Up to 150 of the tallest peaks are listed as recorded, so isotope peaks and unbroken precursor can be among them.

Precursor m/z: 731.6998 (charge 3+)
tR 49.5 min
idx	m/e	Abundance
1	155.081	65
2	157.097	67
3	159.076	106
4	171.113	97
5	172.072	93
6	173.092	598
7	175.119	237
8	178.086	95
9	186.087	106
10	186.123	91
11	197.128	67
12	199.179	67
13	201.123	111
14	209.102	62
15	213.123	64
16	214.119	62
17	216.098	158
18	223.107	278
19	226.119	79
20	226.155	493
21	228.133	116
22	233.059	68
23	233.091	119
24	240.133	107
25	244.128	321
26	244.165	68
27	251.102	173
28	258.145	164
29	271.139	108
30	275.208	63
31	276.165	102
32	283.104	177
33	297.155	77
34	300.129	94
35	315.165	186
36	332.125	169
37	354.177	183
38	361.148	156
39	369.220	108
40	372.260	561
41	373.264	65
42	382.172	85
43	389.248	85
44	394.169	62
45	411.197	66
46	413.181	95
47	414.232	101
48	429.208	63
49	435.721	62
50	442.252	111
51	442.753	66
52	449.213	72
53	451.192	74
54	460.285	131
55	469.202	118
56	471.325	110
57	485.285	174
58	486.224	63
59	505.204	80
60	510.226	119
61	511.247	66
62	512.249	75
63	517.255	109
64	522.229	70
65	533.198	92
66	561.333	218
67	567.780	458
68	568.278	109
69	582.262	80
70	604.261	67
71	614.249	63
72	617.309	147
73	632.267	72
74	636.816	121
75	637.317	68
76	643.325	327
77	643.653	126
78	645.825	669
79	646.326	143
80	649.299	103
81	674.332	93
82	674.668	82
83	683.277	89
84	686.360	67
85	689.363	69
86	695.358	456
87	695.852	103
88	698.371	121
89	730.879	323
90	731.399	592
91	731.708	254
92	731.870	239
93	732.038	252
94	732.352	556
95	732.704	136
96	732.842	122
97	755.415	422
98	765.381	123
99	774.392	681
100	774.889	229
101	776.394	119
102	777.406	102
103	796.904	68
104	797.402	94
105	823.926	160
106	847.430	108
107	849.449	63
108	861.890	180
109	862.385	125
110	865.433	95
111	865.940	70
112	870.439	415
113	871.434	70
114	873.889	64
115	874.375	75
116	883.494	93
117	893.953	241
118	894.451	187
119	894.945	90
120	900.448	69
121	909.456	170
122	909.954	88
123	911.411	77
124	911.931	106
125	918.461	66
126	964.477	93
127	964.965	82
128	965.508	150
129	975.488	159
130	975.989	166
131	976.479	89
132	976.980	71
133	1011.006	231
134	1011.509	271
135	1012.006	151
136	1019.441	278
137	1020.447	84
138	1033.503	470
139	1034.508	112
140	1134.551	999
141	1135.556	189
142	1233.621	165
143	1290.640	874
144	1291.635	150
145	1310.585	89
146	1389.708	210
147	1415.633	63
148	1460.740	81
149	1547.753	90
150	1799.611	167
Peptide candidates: {"TAAYGHFGRDSFPWEVPKK": "99%"}
PTMs: none; Calculated mass: 2192.0803 Da; Error: -1.3 ppm; Matched intensity: 19%; Bonds covered: 10 of 18; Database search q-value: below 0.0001; Protein match: S-adenosylmethionine synthase isoform type-2 (MAT2A, P31153); Residues the ladder does not order: T1-A2, F7-S11, P13-E15
Explained peaks: 275.208 (y2+) | 372.260 (y3+) | 471.325 (y4+) | 883.494 (y7+) | 442.252 (y7++) | 796.904 (y13++) | 865.433 (y14++) | 893.953 (y15++) | 975.488 (y16++) | 1011.006 (y17++) | 674.332 (y17+++) | 173.092 (b2+) | 244.128 (b3+) | 582.262 (b11++) | 1310.585 (b12+) | 861.890 (b15++) | 911.411 (b16++) | 686.360 (y11-NH3++) | 155.081 (b2-H2O+) | 226.119 (b3-H2O+) | 373.264 (y3+ isotope) | 442.753 (y7++ isotope) | 674.668 (y17+++ isotope) | 797.402 (y13++ isotope) | 862.385 (b15++ isotope) | 865.940 (y14++ isotope) | 894.451 (y15++ isotope) | 894.945 (y15++ 2nd isotope) | 975.989 (y16++ isotope) | 1011.509 (y17++ isotope) | 1012.006 (y17++ 2nd isotope)

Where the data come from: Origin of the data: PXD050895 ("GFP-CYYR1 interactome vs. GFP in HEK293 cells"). Species of origin: Homo sapiens. The sample: strain: HEK293; material: cell lysate; extract: GFP-Trap affinity pull-down. The proteins underwent trypsin digestion. The instrument was Q Exactive HF-X, and the fragmentation method was HCD.